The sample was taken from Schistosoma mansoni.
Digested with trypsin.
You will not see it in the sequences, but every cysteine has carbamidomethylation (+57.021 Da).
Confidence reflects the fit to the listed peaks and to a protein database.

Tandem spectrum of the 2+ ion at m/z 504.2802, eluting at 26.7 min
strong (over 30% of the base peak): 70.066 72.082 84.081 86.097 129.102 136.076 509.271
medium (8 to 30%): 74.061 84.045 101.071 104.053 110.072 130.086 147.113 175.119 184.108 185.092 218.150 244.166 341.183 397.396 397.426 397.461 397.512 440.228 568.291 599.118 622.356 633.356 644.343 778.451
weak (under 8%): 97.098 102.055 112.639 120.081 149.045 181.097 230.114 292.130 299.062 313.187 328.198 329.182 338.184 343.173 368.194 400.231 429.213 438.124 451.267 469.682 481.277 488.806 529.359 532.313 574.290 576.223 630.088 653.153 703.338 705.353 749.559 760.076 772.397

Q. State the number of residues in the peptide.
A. It contains 9 residues.

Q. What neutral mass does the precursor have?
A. M = (m/z − 1.00728) × 2 = 1006.546 Da.

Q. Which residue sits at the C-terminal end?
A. Lysine, written K.

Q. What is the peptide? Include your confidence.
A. QTGVIYQAK
Reliability: 99%

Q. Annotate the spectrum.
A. immonium V (72.082), immonium T (74.061), immonium Q-NH3 (84.045), immonium K-NH3 (84.081), immonium L/I (86.097), a1 (101.071), y1-H2O (129.102), y1-NH3 (130.086), immonium Y (136.076), y1 (147.113), y2 (218.150), b2 (230.114), int. YQ (292.130), y3-H2O (328.198), y3-NH3 (329.182), b4-H2O (368.194), b5-H2O (481.277), y4 (509.271), y5 (622.356), b6-H2O (644.343), b7-H2O (772.397), y7 (778.451)

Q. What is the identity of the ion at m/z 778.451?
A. The ion observed at m/z 778.451 is y7. It represents the last 7 residues (GVIYQAK), charge 1+.

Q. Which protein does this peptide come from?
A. Low-density lipoprotein receptor (Ldl) (A0A3Q0KD55), residues 322 to 330 (shared; other genes: 1).